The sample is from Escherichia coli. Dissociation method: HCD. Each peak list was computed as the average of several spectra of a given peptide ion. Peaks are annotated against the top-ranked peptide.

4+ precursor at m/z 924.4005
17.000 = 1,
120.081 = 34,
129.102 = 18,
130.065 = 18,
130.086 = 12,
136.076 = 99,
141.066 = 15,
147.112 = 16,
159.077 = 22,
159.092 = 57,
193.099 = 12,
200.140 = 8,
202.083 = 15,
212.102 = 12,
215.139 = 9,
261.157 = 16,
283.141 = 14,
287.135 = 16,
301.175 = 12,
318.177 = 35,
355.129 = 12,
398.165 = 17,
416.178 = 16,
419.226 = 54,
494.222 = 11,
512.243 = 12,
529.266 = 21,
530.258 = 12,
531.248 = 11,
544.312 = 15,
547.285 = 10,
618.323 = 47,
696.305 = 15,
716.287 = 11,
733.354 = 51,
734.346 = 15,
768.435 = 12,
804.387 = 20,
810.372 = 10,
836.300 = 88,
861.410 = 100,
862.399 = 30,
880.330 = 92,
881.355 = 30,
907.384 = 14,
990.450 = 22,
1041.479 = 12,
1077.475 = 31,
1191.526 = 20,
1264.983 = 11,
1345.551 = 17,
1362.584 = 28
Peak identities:
m/z 147.11: y1
m/z 261.16: y2
m/z 318.18: y3
m/z 419.23: y4
m/z 547.29: y5
m/z 618.32: y6
m/z 733.35: y7
m/z 804.39: y8
m/z 861.41: y9
m/z 990.45: y10
m/z 1077.48: y11
m/z 1191.53: y12
m/z 1362.58: y14
m/z 416.18: b4
m/z 529.27: b5
m/z 129.10: y1-H2O
m/z 130.09: y1-NH3
m/z 530.26: y5-NH3
m/z 1345.55: y14-NH3
m/z 398.17: b4-H2O
m/z 512.24: b5-NH3
m/z 1041.48: b10-H2O
m/z 159.08: a2
m/z 202.08: NS internal
m/z 215.14: LT internal
m/z 287.14: QTG internal
m/z 120.08: immonium F
m/z 136.08: immonium Y
m/z 159.09: immonium W
m/z 734.35: y7 13C
m/z 862.40: y9 13C
What it could be: {"GETQINSDLTGYGQWEYN(+0.98)FQGNNSEGADAQTGNK": "tentative", "GETQIN(+0.98)SDLTGYGQWEYNFQGNNSEGADAQTGNK": "tentative"}
Source protein: Outer membrane porin F (ompF, P02931)
Position in protein: 69-102
Organism: Escherichia coli